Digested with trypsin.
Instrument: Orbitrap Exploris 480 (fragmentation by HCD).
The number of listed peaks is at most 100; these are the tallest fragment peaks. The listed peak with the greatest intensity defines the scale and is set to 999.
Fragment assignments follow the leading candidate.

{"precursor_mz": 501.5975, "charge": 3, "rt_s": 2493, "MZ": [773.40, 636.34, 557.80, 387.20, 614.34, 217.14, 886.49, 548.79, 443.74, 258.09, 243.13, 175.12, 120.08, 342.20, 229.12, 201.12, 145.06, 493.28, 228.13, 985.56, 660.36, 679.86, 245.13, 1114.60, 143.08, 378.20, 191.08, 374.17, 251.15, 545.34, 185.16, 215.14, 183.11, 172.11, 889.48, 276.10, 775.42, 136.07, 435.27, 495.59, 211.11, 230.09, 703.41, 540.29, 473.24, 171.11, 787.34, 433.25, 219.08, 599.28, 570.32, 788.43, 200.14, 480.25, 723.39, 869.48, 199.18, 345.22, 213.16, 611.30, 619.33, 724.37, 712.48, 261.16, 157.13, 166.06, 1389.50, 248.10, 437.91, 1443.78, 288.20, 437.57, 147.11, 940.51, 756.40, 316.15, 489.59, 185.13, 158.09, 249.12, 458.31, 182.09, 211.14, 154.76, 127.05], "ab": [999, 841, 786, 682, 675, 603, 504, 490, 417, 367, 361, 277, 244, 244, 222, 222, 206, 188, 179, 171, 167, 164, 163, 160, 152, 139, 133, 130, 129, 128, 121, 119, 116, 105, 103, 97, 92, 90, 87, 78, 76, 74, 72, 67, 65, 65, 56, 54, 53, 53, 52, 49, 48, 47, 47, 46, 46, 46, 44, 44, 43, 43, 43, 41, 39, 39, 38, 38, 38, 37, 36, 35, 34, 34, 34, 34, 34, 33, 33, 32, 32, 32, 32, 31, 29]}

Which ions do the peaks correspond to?
* 120.08 = F immonium
* 127.05 = b2-18
* 145.06 = b2
* 158.09 = y1-17
* 175.12 = y1
* 185.16 = int. VL-28
* 191.08 = int. SM-28
* 201.12 = int. EV-28
* 211.11 = int. EV-18
* 213.16 = int. VL
* 215.14 = int. IE-28
* 217.14 = int. MI-28
* 219.08 = int. SM
* 229.12 = int. EV
* 243.13 = int. IE
* 245.13 = int. MI
* 248.10 = a3
* 251.15 = int. LH
* 258.09 = b3-18
* 261.16 = int. FI
* 276.10 = b3
* 288.20 = y2
* 342.20 = int. IEV
* 374.17 = int. MIE
* 378.20 = y6-18^2
* 387.20 = y6^2
* 435.27 = y3
* 443.74 = y7^2
* 473.24 = int. MIEV
* 493.28 = y8^2
* 495.59 = precursor-18^3
* 548.79 = y9-18^2
* 557.80 = y9^2
* 599.28 = b6-18
* 614.34 = y10^2
* 636.34 = y5
* 679.86 = y11^2
* 773.40 = y6
* 886.49 = y7
* 1114.60 = y9

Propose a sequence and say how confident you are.
  GSMIEVLHSNFIR - 99%